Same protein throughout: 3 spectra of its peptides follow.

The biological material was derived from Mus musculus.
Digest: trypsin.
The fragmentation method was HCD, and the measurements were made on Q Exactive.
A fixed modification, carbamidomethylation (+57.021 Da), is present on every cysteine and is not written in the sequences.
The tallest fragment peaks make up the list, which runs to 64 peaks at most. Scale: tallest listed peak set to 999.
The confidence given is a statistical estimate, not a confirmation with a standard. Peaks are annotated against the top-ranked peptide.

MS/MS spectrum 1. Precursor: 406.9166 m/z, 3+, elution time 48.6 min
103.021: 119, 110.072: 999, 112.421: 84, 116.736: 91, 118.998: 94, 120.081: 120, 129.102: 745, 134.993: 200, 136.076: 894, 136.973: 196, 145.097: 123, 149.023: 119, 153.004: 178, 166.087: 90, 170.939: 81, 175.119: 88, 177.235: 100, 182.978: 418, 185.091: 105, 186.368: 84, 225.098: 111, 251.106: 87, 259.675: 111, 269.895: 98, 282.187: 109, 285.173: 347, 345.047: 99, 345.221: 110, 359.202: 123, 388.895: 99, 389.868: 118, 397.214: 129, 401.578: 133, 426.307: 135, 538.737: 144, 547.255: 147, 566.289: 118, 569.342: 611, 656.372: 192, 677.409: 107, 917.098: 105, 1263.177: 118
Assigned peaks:
y1 175.119
y3 359.202
y5 569.342
y5²⁺ 285.173
y6 656.372
y7²⁺ 397.214
b4 426.307
b5²⁺ 282.187
immonium H 110.072
Candidates:
* KLALHSPLSPR	firm, 99%

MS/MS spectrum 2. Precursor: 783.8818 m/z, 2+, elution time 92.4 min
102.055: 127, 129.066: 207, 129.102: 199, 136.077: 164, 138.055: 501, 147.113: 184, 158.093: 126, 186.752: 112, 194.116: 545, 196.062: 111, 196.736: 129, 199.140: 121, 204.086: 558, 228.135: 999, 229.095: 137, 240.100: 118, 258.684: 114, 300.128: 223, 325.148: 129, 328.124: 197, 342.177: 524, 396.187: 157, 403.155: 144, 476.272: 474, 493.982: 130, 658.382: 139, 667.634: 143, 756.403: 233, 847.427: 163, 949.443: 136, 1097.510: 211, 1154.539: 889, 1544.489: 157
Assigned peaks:
y1 147.113
y4 476.272
y7 847.427
y9 1097.510
y10 1154.539
b2 228.135
b3 342.177
y1-H2O 129.102
b3-NH3 325.148
b4-NH3 396.187
internal-AG 129.066
internal-NNA 300.128
immonium E 102.055
immonium Y 136.077
Candidates:
* LNNAGSYNAWSIEK	firm, 99%

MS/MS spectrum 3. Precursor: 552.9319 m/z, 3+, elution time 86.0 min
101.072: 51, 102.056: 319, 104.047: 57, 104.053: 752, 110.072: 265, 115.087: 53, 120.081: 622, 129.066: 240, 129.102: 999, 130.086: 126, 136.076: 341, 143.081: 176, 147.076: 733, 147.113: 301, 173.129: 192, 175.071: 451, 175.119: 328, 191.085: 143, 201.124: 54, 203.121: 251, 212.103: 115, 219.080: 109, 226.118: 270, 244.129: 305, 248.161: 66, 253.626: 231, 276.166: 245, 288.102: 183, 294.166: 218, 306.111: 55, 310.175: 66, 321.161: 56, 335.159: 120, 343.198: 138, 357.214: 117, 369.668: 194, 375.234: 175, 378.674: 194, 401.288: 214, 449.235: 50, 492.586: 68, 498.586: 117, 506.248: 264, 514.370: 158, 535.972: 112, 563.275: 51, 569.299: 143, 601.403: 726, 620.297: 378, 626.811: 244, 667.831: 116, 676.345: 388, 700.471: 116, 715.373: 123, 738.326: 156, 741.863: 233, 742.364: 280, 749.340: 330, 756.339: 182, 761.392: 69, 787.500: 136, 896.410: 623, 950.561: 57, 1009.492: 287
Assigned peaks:
y1 147.113
y2 248.161
y4 449.235
y5 563.275
y6 620.297
y7 749.340
y8 896.410
y9 1009.492
y10²⁺ 569.299
y11²⁺ 626.811
y12²⁺ 676.345
y13²⁺ 741.863
b2 175.071
b3 306.111
b7 761.392
y1-H2O 129.102
y1-NH3 130.086
y12-NH3²⁺ 667.831
b3-H2O 288.102
a2 147.076
internal-SM-CO 191.085
internal-SM 219.080
internal-DK 244.129
internal-VDK 343.198
internal-DKI 357.214
immonium E 102.056
immonium M 104.053
immonium F 120.081
y13²⁺ 13C 742.364
Candidates:
* SSMVDKIFEGNSNTK	good, 90%

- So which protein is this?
  Coagulation factor V (F5, O88783).